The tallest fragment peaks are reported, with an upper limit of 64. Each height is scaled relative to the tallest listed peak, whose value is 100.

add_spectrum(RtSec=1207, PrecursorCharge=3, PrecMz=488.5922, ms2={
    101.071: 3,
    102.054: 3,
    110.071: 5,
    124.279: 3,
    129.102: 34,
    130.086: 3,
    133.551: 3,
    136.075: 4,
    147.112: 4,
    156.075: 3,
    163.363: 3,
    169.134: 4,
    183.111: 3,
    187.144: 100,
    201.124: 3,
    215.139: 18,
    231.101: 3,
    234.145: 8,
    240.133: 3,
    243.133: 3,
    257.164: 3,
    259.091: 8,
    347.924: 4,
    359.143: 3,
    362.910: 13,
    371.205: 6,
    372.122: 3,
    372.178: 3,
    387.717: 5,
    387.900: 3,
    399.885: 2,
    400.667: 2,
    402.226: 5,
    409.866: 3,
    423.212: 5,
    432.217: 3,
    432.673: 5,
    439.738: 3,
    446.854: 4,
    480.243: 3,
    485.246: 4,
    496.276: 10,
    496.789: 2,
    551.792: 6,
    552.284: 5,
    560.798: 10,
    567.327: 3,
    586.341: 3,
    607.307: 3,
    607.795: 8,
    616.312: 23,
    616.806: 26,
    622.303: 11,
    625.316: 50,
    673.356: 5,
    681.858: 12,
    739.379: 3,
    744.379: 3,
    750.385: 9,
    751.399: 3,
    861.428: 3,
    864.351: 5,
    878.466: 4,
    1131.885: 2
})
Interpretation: TLEEIQKHNHSK [0.99]
Mods: none
Error: +1.3 ppm
Matched intensity: 73%
Backbone bonds with an ion: 10 of 11
Source protein: Cytochrome b5 (CYB5A, P00167)
Protein positions: 13-24
Precursor neutral mass: 1462.755 Da
Interpreted peaks: {"147.112": "y1", "234.145": "y2", "371.205": "y3", "485.246": "y4", "622.303": "y5", "878.466": "y7", "439.738": "y7++", "496.276": "y8++", "560.798": "y9++", "625.316": "y10++", "681.858": "y11++", "215.139": "b2", "129.102": "y1-H2O", "130.086": "y1-NH3", "861.428": "y7-NH3", "551.792": "y9-H2O++", "552.284": "y9-NH3++", "616.312": "y10-H2O++", "616.806": "y10-NH3++", "673.356": "y11-NH3++", "607.307": "b10-NH3++", "187.144": "a2", "243.133": "internal LE", "259.091": "internal EE", "372.178": "internal LEE", "101.071": "Imm-Q", "102.054": "Imm-E", "110.071": "Imm-H"}

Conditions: The sample was taken from Homo sapiens. The fragmentation method was HCD.